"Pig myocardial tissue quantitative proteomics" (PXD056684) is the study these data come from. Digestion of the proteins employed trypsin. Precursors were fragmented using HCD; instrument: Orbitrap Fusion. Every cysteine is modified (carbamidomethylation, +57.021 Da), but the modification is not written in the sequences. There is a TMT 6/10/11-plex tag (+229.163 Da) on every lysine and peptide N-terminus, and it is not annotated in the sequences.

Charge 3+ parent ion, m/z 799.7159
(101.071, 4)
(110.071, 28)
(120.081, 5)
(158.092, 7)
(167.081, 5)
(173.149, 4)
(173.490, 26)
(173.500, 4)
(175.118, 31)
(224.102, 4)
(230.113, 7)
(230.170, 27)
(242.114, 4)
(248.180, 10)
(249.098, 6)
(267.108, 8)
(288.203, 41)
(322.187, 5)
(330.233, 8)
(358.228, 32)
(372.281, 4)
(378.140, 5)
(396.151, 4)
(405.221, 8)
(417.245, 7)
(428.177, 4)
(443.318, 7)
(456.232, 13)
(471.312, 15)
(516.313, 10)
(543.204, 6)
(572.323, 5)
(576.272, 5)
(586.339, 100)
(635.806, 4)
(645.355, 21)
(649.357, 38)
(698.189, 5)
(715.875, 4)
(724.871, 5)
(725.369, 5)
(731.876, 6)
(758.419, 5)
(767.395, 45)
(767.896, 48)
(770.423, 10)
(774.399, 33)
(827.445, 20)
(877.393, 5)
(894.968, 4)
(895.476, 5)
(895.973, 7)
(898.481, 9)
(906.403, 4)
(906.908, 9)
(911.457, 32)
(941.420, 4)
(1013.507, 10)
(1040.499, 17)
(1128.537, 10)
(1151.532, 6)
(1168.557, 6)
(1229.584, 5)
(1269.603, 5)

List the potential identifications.
* QIDPSGADDTQEHEEVELR - 0.99

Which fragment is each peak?
| m/z | ion |
|---|---|
| 101.071 | Imm-Q |
| 110.071 | Imm-H |
| 158.092 | y1-17 |
| 175.118 | y1 |
| 224.102 | internal PSG-18 |
| 230.113 | internal TQ |
| 230.170 | cleaved tag |
| 242.114 | internal PSG |
| 249.098 | internal EH-18 |
| 267.108 | internal EH |
| 288.203 | y2 |
| 330.233 | a1 |
| 358.228 | b1 |
| 378.140 | internal EHE-18 |
| 396.151 | internal EHE |
| 417.245 | y3 |
| 428.177 | internal PSGAD |
| 443.318 | a2 |
| 456.232 | y7^2 |
| 471.312 | b2 |
| 516.313 | y4 |
| 543.204 | internal PSGADD |
| 576.272 | y9-17^2 |
| 586.339 | b3 |
| 645.355 | y5 |
| 770.423 | b5 |
| 774.399 | y6 |
| 827.445 | b6 |
| 898.481 | b7 |
| 906.403 | y16^2 |
| 911.457 | y7 |
| 941.420 | b15^2 |
| 1013.507 | b8 |
| 1040.499 | y8 |
| 1128.537 | b9 |
| 1151.532 | y9-17 |
| 1168.557 | y9 |
| 1229.584 | b10 |
| 1269.603 | y10 |

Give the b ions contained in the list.
b1, b2, b3, b5, b6, b7, b8, b9, b10 and b15.

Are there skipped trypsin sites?
Zero missed sites.